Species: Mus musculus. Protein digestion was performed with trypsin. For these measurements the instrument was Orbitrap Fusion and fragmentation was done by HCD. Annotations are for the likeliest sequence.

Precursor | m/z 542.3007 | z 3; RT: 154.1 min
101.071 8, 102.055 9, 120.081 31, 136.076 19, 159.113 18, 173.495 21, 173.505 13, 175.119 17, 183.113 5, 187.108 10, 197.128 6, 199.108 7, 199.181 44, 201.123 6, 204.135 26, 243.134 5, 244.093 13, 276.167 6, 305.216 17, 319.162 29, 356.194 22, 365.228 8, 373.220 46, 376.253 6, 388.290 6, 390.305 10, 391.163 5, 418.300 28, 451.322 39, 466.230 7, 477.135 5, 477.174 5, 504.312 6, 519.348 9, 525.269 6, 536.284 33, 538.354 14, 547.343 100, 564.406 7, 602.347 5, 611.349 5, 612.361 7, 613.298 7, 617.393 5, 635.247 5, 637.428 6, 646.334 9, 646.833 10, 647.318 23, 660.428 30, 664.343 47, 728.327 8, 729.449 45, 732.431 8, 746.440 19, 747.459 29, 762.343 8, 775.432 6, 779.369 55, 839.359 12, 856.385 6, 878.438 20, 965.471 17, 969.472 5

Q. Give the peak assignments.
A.
175.119 y1
276.167 y2
373.220 y3
536.284 y4
664.343 y5
779.369 y6
878.438 y7
965.471 y8
418.300 b1
547.343 b2
660.428 b3
747.459 b4
356.194 y3-NH3
646.334 y5-H2O
647.318 y5-NH3
762.343 y6-NH3
729.449 b4-H2O
390.305 a1
519.348 a2
159.113 int. SV-CO
183.113 int. IS-H2O
187.108 int. SV
199.108 int. PT
201.123 int. IS
243.134 int. EI
244.093 int. DQ
101.071 immonium Q
102.055 immonium E
136.076 immonium Y
305.216 cleaved tag

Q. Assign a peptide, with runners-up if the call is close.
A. [TMTpro]-LEISVDQYPTR
Certainty: 0.99

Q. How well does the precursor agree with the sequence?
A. +0.6 ppm, based on a calculated m/z of 542.3004.

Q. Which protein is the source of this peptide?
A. Chondroitin sulfate proteoglycan 4 (Cspg4, Q8VHY0), residues 297 to 307.

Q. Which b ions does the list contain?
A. b1, b2, b3 and b4.

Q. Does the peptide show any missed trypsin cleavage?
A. Missed cleavages: none.